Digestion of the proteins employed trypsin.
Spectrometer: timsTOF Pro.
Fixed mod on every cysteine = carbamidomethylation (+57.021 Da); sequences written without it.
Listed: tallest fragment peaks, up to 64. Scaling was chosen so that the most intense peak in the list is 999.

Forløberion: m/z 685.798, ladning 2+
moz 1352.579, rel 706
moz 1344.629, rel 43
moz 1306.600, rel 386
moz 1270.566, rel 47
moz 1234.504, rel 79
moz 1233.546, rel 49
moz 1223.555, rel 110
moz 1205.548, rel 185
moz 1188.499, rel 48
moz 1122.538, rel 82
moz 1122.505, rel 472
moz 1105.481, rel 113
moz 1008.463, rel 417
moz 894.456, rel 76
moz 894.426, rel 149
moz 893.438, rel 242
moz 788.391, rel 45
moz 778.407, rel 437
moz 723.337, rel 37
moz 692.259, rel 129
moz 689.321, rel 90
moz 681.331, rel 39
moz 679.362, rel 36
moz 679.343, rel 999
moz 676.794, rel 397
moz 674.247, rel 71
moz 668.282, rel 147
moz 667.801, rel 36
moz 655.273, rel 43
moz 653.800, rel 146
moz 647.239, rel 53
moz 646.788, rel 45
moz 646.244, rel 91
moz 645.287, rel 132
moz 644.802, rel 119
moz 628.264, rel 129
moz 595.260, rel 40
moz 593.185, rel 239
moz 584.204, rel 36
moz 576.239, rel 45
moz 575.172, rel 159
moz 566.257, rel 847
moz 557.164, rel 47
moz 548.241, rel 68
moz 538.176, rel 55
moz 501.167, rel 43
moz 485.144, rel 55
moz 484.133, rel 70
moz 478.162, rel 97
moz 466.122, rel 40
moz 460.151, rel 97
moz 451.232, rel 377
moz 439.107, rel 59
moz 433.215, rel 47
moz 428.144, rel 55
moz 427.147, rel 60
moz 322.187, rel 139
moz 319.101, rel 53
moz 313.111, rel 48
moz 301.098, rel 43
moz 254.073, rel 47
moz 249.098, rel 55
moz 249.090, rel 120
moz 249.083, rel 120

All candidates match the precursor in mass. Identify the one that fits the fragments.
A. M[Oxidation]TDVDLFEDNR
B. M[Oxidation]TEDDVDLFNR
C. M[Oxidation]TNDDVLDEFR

C, sequence M[Oxidation]TNDDVLDEFR. Matching b and y ions: 3 for A, 3 for B and 13 for C.

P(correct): 0.99
Fragment matches:
ion	m/z
y2	322.19
y3	451.23
y4	566.26
y5	679.34
y6	778.41
y7	893.44
y8	1008.46
y9	1122.51
y10	1223.56
b2	249.09
b4	478.16
b5	593.19
b6	692.26
y3-H2O	433.22
y4-H2O	548.24
y9-NH3	1105.48
y10-H2O	1205.55
b4-H2O	460.15
b5-H2O	575.17
b6-H2O	674.25
precursor-CH4SO^2+	653.80
precursor-H2O^2+	676.79